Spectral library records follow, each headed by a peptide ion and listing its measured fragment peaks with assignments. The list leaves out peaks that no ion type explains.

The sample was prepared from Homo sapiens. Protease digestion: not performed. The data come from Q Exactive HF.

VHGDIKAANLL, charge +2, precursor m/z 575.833
mass=84.081, h=0.281, assignment=Imm-K-NH3
mass=86.097, h=0.538, assignment=Imm-L/I
mass=87.056, h=0.034, assignment=Imm-N
mass=88.040, h=0.031, assignment=Imm-D
mass=110.072, h=0.718, assignment=Imm-H
mass=132.102, h=0.067, assignment=y1
mass=209.140, h=0.312, assignment=a2
mass=237.135, h=1.000, assignment=b2
mass=245.186, h=0.054, assignment=y2
mass=294.157, h=0.067, assignment=b3
mass=310.115, h=0.032, assignment=int HGD
mass=409.182, h=0.067, assignment=b4
mass=494.270, h=0.043, assignment=a5
mass=522.268, h=0.089, assignment=b5
mass=526.298, h=0.041, assignment=y10(2+)
mass=742.482, h=0.051, assignment=y7
mass=792.431, h=0.038, assignment=b8
mass=906.478, h=0.048, assignment=b9
mass=914.525, h=0.180, assignment=y9
Assignment confidence: confident

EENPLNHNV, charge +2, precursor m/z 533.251
mass=84.045, h=0.146, assignment=Imm-E-H2O
mass=86.097, h=0.084, assignment=Imm-L/I
mass=87.056, h=0.136, assignment=Imm-N
mass=102.056, h=0.106, assignment=a1
mass=110.072, h=0.043, assignment=Imm-H
mass=226.083, h=0.038, assignment=int EN-H2O
mass=231.098, h=0.167, assignment=a2
mass=241.082, h=0.207, assignment=b2-H2O
mass=244.093, h=0.031, assignment=int EN
mass=252.110, h=0.099, assignment=int NH
mass=259.093, h=0.123, assignment=b2
mass=338.674, h=0.042, assignment=y6-NH3(2+)
mass=355.125, h=0.250, assignment=b3-H2O
mass=369.189, h=0.143, assignment=y3
mass=462.244, h=0.032, assignment=int PLNH
mass=466.206, h=0.093, assignment=y4-NH3
mass=483.231, h=0.141, assignment=y4
mass=576.291, h=0.081, assignment=int PLNHN
mass=596.316, h=0.063, assignment=y5
mass=676.346, h=0.056, assignment=y6-NH3
mass=693.369, h=1.000, assignment=y6
mass=790.382, h=0.045, assignment=y7-NH3
mass=807.416, h=0.087, assignment=y7
Assignment confidence: confident

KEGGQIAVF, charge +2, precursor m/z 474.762
mass=72.082, h=0.639, assignment=Imm-V
mass=84.081, h=0.045, assignment=Imm-K-NH3
mass=86.097, h=0.328, assignment=Imm-L/I
mass=120.081, h=0.535, assignment=Imm-F
mass=143.118, h=0.072, assignment=int AV-CO
mass=166.087, h=1.000, assignment=y1
mass=171.113, h=0.045, assignment=int AV
mass=265.155, h=0.187, assignment=y2
mass=307.169, h=0.057, assignment=b6(2+)
mass=342.688, h=0.063, assignment=b7(2+)
mass=356.194, h=0.061, assignment=int GGQI
mass=500.248, h=0.235, assignment=b5
mass=613.332, h=0.371, assignment=b6
mass=684.368, h=0.530, assignment=b7
mass=783.437, h=0.176, assignment=b8
Assignment confidence: probable

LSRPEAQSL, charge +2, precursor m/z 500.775
mass=70.066, h=0.581, assignment=Imm-P
mass=84.045, h=0.291, assignment=Imm-E-H2O
mass=86.097, h=1.000, assignment=Imm-L/I
mass=101.071, h=0.245, assignment=Imm-Q
mass=102.055, h=0.065, assignment=Imm-E
mass=132.102, h=0.448, assignment=y1
mass=173.129, h=0.188, assignment=a2
mass=201.123, h=0.161, assignment=b2
mass=219.134, h=0.545, assignment=y2
mass=357.224, h=0.132, assignment=b3
mass=555.324, h=0.052, assignment=a5
mass=583.319, h=0.209, assignment=b5
mass=626.365, h=0.055, assignment=a6
mass=654.358, h=0.267, assignment=b6
mass=754.418, h=0.186, assignment=a7
mass=782.417, h=0.424, assignment=b7
Assignment confidence: confident

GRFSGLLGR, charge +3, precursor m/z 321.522
mass=86.097, h=1.000, assignment=Imm-L/I
mass=120.081, h=0.072, assignment=Imm-F
mass=143.118, h=0.051, assignment=int GL-CO
mass=158.093, h=0.083, assignment=y1-NH3
mass=171.114, h=0.024, assignment=int GL
mass=173.116, h=0.112, assignment=y3(2+)
mass=175.120, h=0.160, assignment=y1
mass=197.104, h=0.054, assignment=b2-NH3
mass=214.130, h=0.045, assignment=b2
mass=215.115, h=0.093, assignment=y2-NH3
mass=232.141, h=0.655, assignment=y2
mass=328.198, h=0.041, assignment=y3-NH3
mass=345.225, h=0.921, assignment=y3
mass=448.233, h=0.031, assignment=b4
mass=458.309, h=0.067, assignment=y4
mass=477.257, h=0.142, assignment=a5
mass=505.252, h=0.829, assignment=b5
mass=590.341, h=0.576, assignment=a6
mass=618.336, h=0.326, assignment=b6
Assignment confidence: confident